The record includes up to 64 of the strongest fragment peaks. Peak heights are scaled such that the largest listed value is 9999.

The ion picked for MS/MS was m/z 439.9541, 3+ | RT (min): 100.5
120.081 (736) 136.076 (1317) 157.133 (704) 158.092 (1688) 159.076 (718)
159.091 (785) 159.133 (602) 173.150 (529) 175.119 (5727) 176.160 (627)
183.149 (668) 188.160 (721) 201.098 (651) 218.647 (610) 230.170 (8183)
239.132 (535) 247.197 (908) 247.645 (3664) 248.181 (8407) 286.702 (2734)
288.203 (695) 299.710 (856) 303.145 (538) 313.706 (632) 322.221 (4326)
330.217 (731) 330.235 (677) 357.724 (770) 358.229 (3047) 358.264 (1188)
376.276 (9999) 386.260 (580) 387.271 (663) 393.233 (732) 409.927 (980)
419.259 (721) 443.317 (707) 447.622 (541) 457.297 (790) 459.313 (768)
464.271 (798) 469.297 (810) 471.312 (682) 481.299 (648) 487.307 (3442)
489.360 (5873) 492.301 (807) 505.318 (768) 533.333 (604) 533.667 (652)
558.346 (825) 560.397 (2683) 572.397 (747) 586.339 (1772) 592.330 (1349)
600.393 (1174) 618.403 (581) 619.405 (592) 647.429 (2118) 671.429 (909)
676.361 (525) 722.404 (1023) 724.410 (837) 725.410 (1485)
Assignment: K[TMT6plex]ELASALK[TMT6plex], probability 0.55 or [TMT6plex]-KELASALK[TMT6plex], probability 0.35
Positional isomers that this scan does not fully resolve.
Precursor neutral mass: 1316.840 Da
Annotation for the first candidate:
- 230.170: tag ion
- 358.264: y1-18
- 376.276: y1
- 459.313: a2
- 469.297: b2-18
- 487.307: b2
- 489.360: y2
- 560.397: y3
- 572.397: a3
- 600.393: b3
- 647.429: y4
- 671.429: b4

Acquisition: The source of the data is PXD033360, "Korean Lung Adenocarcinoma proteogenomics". The sample originates from Homo sapiens. Recorded for this sample: material: lung tissue; clinical group: never-smoker lung adenocarcinoma without EGFR or ALK alteration; extract: tryptic peptides, high-pH reversed-phase fraction, global proteome; fraction: 10. The protease here was trypsin. The instrument was Q Exactive, and the fragmentation method was HCD.